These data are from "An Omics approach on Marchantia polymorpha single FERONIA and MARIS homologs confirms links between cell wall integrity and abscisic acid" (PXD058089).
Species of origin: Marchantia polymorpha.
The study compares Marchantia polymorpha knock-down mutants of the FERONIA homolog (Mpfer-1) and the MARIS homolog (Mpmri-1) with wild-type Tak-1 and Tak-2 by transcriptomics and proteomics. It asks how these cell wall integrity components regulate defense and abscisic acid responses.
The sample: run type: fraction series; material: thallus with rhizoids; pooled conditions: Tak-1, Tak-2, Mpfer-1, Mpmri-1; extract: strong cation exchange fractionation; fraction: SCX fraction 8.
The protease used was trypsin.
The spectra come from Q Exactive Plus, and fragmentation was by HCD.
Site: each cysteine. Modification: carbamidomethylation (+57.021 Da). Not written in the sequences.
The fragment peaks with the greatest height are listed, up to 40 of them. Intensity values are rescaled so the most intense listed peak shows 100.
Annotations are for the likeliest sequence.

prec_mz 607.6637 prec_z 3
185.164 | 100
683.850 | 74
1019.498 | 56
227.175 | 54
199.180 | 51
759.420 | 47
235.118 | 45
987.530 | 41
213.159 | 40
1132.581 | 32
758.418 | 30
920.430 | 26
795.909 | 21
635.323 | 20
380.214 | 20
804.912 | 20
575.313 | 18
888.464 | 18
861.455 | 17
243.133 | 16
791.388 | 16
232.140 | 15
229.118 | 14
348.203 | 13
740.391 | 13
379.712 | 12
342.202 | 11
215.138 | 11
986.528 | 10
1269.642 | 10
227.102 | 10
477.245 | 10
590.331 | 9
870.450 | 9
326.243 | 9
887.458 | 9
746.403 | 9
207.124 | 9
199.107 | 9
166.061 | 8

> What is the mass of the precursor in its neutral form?
First m/z − 1.00728, then × 3: 1819.969 Da.

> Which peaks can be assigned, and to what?
232.140 -> y2 +GR | 575.313 -> y5 +TLE | 791.388 -> y7 +TD | 920.430 -> y8 +E | 1019.498 -> y9 +V | 1132.581 -> y10 +I | 1269.642 -> y11 +H | 635.323 -> y11^2 | 683.850 -> y12^2 +P | 740.391 -> y13^2 +L | 804.912 -> y14^2 +E | 861.455 -> y15^2 +L | 213.159 -> b2 +VL | 342.202 -> b3 +E | 795.909 -> y14-H2O^2 | 185.164 -> a2 | 207.124 -> PH-CO internal | 215.138 -> TL internal | 229.118 -> VE internal | 235.118 -> PH internal | 243.133 -> LE internal | 348.203 -> LPH internal | 477.245 -> ELPH internal

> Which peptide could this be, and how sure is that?
VLELPHIVETDTLEGR
P(correct): 99%
Next best: none found

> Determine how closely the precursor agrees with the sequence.
The error is +0.7 ppm, given a calculated m/z of 607.6633.

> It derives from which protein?
Phosphoglycerate kinase (AXG93_1713s1010, A0A176VSJ0), residues 306 to 321 (other genes whose proteins hold it: 1).

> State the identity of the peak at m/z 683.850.
Peak m/z 683.850 -> y12^2: the last 12 residues (PHIVETDTLEGR), charge 2+.

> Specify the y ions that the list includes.
y2, y5, y7, y8, y9, y10, y11, y12, y13, y14 and y15.